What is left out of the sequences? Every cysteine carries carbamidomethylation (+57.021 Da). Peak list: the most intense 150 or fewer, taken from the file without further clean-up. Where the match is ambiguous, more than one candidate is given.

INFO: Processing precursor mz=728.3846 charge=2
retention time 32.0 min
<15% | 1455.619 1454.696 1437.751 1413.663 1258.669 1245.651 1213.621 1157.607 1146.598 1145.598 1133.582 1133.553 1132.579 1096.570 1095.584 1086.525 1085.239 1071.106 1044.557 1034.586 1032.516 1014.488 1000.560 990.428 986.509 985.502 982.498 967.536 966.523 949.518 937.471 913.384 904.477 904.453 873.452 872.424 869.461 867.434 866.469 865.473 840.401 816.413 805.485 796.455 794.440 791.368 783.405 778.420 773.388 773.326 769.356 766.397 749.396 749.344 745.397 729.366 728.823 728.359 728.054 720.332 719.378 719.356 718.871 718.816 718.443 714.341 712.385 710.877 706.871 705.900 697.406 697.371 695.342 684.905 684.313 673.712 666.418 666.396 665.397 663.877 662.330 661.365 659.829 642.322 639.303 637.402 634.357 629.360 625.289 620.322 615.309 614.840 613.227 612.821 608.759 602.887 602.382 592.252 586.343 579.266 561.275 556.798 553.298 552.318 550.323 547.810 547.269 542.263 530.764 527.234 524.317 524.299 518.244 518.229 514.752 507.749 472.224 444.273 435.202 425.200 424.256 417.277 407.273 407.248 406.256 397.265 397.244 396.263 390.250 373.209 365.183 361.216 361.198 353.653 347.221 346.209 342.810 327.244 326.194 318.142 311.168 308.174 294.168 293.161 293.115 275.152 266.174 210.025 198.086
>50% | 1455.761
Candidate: QS[Dehydrated]LIQLEATEWR
Est. probability: 85%
Could also be: anything else (15%)
PTMs: dehydration on S2; Calculated mass: 1454.7518 Da; Error: +2.0 ppm; Share of listed intensity explained: 64%; Bonds covered: 9 of 11; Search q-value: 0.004; Protein match: Phostensin (Ppp1r18, Q8BQ30); Taxon: Mus musculus; Order not shown by the fragments: Q1-S2, W11-R12
Assigned peaks: 361.20 y2 +WR, 662.33 y5 +ATE, 791.37 y6 +E, 904.45 y7 +L, 1032.52 y8 +Q, 1145.60 y9 +I, 1258.67 y10 +L, 198.09 b2 +QS[Dehydrated], 311.17 b3 +L, 424.26 b4 +I, 552.32 b5 +Q, 665.40 b6 +L, 794.44 b7 +E, 865.47 b8 +A, 966.52 b9 +T, 472.22 y3-H2O, 507.75 y8-H2O++, 293.16 b3-H2O, 396.26 a4, 524.32 a5, 637.40 a6, 719.38 precursor-H2O++, 1455.76 precursor, 397.27 a4 iso1, 866.47 b8 iso1, 1146.60 y9 iso1

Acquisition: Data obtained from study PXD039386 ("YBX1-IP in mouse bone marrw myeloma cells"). The specimen is from Mus musculus. Cell lysis, YBX1 immunoprecipitation, SDS-PAGE, in-gel reduction (DTT), alkylation (iodoacetamide) and trypsin digestion, peptide extraction with acetonitrile/formic acid; LC-MS/MS on Q Exactive HF. Conditions of this sample: material: bone marrow myeloma cells; treatment: immunoprecipitation with anti-YBX1 antibody; extract: YBX1 immunoprecipitate, in-gel trypsin digest. Digestion was done with trypsin. Instrument: Q Exactive HF; fragmentation: CID.